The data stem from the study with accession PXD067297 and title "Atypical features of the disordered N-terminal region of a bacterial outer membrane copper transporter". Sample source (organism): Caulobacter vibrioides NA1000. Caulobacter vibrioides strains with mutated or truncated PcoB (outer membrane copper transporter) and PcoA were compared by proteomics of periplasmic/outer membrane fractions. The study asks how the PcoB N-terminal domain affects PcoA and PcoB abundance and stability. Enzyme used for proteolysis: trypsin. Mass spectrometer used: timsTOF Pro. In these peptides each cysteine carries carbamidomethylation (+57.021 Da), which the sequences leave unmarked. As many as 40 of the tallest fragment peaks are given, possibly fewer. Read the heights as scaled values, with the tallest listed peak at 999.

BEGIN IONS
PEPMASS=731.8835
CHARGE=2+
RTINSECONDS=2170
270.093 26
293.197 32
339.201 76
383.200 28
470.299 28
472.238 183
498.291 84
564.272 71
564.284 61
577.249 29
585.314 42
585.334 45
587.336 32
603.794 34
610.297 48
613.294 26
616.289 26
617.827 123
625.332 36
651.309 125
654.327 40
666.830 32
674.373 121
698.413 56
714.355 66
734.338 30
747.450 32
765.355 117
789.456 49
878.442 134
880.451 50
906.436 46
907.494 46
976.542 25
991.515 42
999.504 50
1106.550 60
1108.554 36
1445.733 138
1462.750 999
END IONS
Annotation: 1462.750 (p), 472.238 (b4), 878.442 (y7), 651.309 (y5), 617.827 (y10 2+), 674.373 (y11 2+), 765.355 (y6), 339.201 (b3-H2O), 564.272 (y4), 1106.550 (y9), 698.413 (b6), 585.334 (b5), 991.515 (y8), 470.299 (internal IKDI)
ID: DIKDILNSPYER [very high, 99%]
Backbone bonds with an ion: 8 of 11; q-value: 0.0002; From protein: UvrABC system protein B (uvrB, A0A0H3CCA9); Position in protein: 638-649; Taxon: Caulobacter vibrioides